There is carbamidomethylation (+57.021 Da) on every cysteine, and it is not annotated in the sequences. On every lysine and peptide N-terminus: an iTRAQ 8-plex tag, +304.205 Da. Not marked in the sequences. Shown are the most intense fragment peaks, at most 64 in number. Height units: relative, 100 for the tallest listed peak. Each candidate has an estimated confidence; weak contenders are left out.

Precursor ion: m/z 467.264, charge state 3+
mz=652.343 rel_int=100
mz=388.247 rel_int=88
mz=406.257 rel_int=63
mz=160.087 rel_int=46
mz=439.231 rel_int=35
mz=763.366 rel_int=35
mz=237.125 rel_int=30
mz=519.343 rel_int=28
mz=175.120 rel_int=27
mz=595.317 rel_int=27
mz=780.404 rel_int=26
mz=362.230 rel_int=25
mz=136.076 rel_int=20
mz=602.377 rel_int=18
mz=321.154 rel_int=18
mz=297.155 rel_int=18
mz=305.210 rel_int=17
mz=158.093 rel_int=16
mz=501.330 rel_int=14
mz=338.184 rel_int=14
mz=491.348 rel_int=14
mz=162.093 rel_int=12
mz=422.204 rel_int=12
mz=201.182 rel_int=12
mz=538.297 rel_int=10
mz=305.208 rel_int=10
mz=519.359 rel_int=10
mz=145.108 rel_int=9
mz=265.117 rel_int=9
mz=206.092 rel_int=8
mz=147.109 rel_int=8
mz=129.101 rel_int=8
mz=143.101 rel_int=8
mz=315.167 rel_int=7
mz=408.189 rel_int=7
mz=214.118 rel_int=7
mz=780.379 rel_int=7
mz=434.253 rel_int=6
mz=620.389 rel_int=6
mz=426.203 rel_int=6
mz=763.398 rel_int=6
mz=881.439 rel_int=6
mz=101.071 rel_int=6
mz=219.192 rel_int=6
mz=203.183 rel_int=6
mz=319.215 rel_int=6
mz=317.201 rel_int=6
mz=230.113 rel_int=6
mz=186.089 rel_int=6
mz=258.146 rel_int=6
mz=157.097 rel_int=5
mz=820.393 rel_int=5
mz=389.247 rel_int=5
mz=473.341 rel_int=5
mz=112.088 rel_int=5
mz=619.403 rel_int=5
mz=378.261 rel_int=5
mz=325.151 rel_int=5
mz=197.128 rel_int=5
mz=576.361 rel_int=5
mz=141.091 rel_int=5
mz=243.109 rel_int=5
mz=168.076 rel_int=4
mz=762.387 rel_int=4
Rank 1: TLTQGGVTYR - almost certain, 99%
Molecular formula: C54[13C]7H102N17[15N]O19; Backbone bonds with an ion: 9 of 9; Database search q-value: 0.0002; Neutral mass: 1398.770 Da; Residues whose order the peaks leave open: none
Peak identities: 101.071 [imm(Q)] | 112.088 [imm(R-NH3)] | 129.101 [internal GV-CO] | 136.076 [imm(Y)] | 157.097 [internal GV] | 158.093 [y1-NH3] | 175.120 [y1] | 214.118 [internal GGV] | 230.113 [internal TQ] | 237.125 [internal TY-CO] | 243.109 [internal QGG] | 258.146 [internal GVT] | 265.117 [internal TY] | 305.210 [cleaved tag] | 315.167 [internal GGVT] | 321.154 [y2-NH3] | 338.184 [y2] | 378.261 [a1] | 406.257 [b1] | 422.204 [y3-NH3] | 439.231 [y3] | 491.348 [a2] | 501.330 [b2-H2O] | 519.343 [b2] | 538.297 [y4] | 595.317 [y5] | 602.377 [b3-H2O] | 620.389 [b3] | 652.343 [y6] | 762.387 [y7-H2O] | 763.366 [y7-NH3] | 780.404 [y7] | 881.439 [y8]

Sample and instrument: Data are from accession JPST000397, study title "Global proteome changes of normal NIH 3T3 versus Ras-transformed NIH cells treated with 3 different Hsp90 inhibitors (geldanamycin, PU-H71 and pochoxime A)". The specimen is from Mus musculus. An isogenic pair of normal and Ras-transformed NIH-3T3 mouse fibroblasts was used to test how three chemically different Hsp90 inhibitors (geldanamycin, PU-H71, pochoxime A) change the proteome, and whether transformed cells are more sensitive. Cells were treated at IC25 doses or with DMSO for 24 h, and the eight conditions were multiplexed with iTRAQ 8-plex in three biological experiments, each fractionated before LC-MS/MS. Protease for the digest: trypsin. Spectra from TripleTOF 5600.